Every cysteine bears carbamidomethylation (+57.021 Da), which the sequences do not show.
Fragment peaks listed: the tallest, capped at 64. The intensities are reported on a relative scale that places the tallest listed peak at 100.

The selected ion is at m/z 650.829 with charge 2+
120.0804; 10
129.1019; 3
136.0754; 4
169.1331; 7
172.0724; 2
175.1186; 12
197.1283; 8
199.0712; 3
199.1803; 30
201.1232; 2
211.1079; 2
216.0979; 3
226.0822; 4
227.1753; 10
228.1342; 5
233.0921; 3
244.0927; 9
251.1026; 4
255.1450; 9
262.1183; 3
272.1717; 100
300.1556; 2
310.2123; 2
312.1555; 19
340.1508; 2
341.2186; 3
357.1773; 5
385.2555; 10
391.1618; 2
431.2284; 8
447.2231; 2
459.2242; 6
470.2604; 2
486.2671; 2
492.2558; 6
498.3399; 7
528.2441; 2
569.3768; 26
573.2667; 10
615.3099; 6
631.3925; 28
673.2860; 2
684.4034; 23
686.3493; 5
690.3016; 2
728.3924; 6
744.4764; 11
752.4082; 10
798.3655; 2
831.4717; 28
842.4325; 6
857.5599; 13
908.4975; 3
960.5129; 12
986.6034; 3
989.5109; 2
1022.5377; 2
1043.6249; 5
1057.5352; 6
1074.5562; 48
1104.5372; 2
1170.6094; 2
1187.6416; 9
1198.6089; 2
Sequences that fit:
- (+26.02)-LGDFNLEVDPR [90%]
Calculated mass: 1299.6459 Da
Matched intensity: 38%
Backbone bonds with an ion: 8 of 10
Protein match: Phosphoribosylamine--glycine ligase (purD, A5FL49)
Protein positions: 322-332
Taxon: Flavobacterium johnsoniae
Measured neutral mass: 1299.643 Da
Order not shown by the fragments: L1-G2, V8-D9
Ion assignments: {"Imm-F": 120.08, "a2": 169.13, "y1": 175.12, "b2": 197.13, "y2-NH3": 255.15, "y2": 272.17, "b3": 312.16, "internal NLE": 357.18, "a4": 431.23, "b4": 459.22, "y4": 486.27, "b5": 573.27, "y5": 615.31, "b6": 686.35, "y6": 728.39, "b7-NH3": 798.37, "y7": 842.43, "y8": 989.51, "y9": 1104.54}

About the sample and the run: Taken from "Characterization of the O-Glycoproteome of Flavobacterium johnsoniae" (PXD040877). Species: Flavobacterium johnsoniae UW101. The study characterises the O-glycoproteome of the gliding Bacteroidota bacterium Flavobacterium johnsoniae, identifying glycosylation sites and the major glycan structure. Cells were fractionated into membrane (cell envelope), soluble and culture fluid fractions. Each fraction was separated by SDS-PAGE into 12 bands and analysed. Recorded for this sample: strain: UW101; extract: SDS-PAGE gel bands, trypsin digest. Digestion enzyme: trypsin. The data come from Orbitrap Fusion Lumos.